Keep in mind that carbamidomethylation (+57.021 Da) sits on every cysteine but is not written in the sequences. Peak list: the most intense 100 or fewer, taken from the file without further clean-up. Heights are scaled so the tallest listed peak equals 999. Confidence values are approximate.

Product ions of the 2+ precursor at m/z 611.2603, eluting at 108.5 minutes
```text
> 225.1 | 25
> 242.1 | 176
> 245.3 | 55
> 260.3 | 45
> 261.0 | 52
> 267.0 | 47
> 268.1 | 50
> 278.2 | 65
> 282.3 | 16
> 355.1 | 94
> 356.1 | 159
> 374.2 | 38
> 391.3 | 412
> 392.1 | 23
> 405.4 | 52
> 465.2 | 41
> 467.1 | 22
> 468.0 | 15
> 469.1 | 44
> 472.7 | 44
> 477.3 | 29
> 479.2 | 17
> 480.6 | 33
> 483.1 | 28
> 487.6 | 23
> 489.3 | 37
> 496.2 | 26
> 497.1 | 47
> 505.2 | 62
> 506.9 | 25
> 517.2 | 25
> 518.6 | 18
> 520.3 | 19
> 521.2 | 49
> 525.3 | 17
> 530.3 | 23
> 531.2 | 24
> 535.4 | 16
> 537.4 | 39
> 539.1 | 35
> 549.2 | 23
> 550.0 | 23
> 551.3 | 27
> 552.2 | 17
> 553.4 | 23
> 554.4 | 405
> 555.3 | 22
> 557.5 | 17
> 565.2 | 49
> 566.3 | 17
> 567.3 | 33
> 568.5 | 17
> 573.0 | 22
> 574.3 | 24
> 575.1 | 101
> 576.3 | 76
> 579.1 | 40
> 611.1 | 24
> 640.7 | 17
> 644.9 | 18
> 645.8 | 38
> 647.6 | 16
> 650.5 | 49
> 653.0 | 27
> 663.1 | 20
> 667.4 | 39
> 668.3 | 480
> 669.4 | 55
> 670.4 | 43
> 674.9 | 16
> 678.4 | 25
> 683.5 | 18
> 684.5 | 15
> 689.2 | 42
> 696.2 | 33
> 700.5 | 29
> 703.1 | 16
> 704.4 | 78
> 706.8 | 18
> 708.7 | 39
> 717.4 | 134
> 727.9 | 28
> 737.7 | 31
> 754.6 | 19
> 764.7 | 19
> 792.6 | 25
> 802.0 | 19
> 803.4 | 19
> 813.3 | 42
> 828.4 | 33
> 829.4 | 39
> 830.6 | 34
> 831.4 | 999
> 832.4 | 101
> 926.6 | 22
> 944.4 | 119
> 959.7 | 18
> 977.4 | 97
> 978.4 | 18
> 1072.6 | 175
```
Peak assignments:
- 278.2: y2 +QM
- 391.3: y3 +L
- 554.4: y4 +Y
- 717.4: y5 +Y
- 977.4: y7 +PY
- 245.3: b2 +DE
- 668.3: b5 +PYY
- 831.4: b6 +Y
- 944.4: b7 +L
- 1072.6: b8 +Q
- 374.2: y3-NH3
- 813.3: b6-H2O
- 926.6: b7-H2O
- 555.3: y4 M+1
- 669.4: b5 M+1
- 832.4: b6 M+1
- 978.4: y7 M+1
Best match: DEPYYYLQM, 0.99
Elemental formula: C57H76N10O18S
Calculated monoisotopic mass: 1220.5060 Da
Mass error: +0.1 ppm
Share of listed intensity explained: 53%
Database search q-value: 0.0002
Protein: Aromatic amino acid aminotransferase C56E4.03 (SPAC56E4.03, O14192)
Protein positions: 245-253
Taxon: Schizosaccharomyces pombe
Residues the ladder does not order: D1-E2, P3-Y4

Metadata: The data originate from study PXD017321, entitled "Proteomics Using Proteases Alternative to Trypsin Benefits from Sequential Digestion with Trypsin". The biological source of the sample is Schizosaccharomyces pombe OY26. The study compares proteases alternative to trypsin (elastase, AspN, GluC, chymotrypsin, proteinase K), alone or in sequential digestion with trypsin, for protein identification and sequence coverage in fission yeast whole cell lysates. The runs deposited here are replicate digests of one lysate with AspN or GluC. Experimental condition: strain: oy26; material: whole cell lysate; extract: in-gel digest with AspN. Proteolysis: Asp-N. The instrument in this experiment was LTQ Orbitrap Elite; ions were fragmented by CID. Fragment m/z values are accurate only to about 0.5.